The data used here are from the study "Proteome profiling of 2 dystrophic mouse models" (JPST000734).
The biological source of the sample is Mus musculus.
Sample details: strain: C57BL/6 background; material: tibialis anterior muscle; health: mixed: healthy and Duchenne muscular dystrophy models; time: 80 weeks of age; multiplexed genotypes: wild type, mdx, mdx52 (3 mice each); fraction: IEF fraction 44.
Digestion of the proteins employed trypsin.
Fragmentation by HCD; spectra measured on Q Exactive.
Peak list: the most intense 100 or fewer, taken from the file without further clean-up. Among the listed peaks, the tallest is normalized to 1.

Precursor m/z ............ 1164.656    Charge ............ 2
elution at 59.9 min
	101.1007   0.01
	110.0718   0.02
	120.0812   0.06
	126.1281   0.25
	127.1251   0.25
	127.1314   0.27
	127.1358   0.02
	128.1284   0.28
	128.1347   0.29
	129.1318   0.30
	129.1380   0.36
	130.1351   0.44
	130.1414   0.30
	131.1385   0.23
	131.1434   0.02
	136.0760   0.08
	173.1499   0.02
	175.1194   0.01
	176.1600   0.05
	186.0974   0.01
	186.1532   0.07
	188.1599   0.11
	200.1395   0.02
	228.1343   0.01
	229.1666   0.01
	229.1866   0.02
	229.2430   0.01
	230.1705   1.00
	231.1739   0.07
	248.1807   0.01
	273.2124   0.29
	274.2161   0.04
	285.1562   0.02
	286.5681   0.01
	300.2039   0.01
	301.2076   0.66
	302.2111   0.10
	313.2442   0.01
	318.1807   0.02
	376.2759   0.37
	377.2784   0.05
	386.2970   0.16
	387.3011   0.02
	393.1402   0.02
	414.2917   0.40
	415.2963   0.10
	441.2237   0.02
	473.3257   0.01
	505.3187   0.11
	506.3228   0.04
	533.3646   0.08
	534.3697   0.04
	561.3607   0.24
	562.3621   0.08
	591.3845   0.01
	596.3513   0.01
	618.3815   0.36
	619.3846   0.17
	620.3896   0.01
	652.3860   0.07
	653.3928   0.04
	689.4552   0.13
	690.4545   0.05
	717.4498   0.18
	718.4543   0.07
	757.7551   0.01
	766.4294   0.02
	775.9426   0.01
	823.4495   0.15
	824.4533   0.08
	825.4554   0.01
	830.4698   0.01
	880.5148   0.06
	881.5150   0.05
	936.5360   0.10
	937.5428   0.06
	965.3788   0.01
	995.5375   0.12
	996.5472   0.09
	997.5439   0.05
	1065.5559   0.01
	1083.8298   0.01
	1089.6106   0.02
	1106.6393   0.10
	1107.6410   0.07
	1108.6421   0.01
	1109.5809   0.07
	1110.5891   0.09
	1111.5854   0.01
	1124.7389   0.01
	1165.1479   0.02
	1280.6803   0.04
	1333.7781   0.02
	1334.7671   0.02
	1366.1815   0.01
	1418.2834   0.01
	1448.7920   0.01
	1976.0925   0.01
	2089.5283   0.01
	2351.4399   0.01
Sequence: [+229.1629]-ALFGVYDNIGILGNFEK[+229.1629] 0.99
Chemical formula: C104[13C]8H172N22[15N]2O29; Calculated mass: 2327.2931 Da; Bonds covered: 15 of 16; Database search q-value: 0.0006; Protein's organism: Mus musculus; Residues the ladder does not order: G10-I11
Peak labels:
  230.1705 whole tag
  301.2076 b1
  130.1351 reporter ion
  414.2917 b2
  376.2759 y1
  618.3815 b4
  129.1380 reporter ion
  130.1414 reporter ion
  129.1318 reporter ion
  273.2124 a1
  128.1347 reporter ion
  128.1284 reporter ion
  127.1314 reporter ion
  127.1251 reporter ion
  126.1281 reporter ion
  561.3607 b3
  131.1385 reporter ion
  717.4498 b5
  619.3846 b4+i
  386.2970 a2
  823.4495 y5
  689.4552 a5
  995.5375 b7
  505.3187 y2
  1106.6393 y8
  415.2963 b2+i
  936.5360 y6
  302.2111 b1+i
  1110.5891 b8+i
  996.5472 b7+i
  562.3621 b3+i
  824.4533 y5+i
  533.3646 a3
  136.0760 Y immonium
  1109.5809 b8
  718.4543 b5+i
  1107.6410 y8+i
  652.3860 y3
  231.1739 whole tag+i
  937.5428 y6+i
  120.0812 F immonium
  880.5148 b6
  377.2784 y1+i
  690.4545 a5+i
  881.5150 b6+i
  997.5439 b7+2i
  274.2161 a1+i
  506.3228 y2+i
  534.3697 a3+i
  653.3928 y3+i
  766.4294 y4
  1333.7781 y10
  1089.6106 y8-NH3
  393.1402 YDN internal
  318.1807 LFG internal
  200.1395 NI-CO internal
  387.3011 a2+i
  285.1562 NIG internal
  127.1358 reporter ion
  131.1434 reporter ion
  825.4554 y5+2i
  1448.7920 y11
  620.3896 b4+2i
  1111.5854 b8+2i
  1108.6421 y8+2i
  228.1343 NI internal